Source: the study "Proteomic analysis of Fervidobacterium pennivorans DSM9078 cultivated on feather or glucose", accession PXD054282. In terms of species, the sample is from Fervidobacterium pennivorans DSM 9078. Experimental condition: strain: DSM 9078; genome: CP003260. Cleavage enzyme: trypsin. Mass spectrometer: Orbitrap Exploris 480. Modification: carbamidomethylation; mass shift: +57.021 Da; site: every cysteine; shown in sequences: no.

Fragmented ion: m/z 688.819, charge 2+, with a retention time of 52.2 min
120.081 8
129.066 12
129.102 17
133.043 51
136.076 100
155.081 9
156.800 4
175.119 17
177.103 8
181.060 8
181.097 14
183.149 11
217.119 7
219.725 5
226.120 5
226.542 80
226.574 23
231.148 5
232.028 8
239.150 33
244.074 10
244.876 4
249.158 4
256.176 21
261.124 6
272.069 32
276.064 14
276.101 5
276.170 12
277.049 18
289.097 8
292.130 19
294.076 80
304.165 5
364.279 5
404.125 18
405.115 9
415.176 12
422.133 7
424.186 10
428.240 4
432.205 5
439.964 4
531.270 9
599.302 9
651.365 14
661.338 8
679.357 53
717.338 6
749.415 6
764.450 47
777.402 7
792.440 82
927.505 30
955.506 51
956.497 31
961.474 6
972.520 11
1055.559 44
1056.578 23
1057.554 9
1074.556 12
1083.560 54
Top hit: VRPYYIYQCD
Estimated confidence: 99%
Modifications: only the fixed ones | Calculated monoisotopic mass: 1375.6231 Da | Share of listed intensity explained: 57% | Backbone bonds with an ion: 5 of 9 | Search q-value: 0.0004 | Specificity: one end was not made by the enzyme
Fragment annotation: 294.076 = y2; 422.133 = y3; 256.176 = b2; 679.357 = b5; 792.440 = b6; 955.506 = b7; 1083.560 = b8; 276.064 = y2-H2O; 404.125 = y3-H2O; 239.150 = b2-NH3; 661.338 = b5-H2O; 651.365 = a5; 764.450 = a6; 927.505 = a7; 261.124 = PY internal; 289.097 = QC internal; 292.130 = YQ internal; 424.186 = PYY internal; 133.043 = immonium C(cam); 136.076 = immonium Y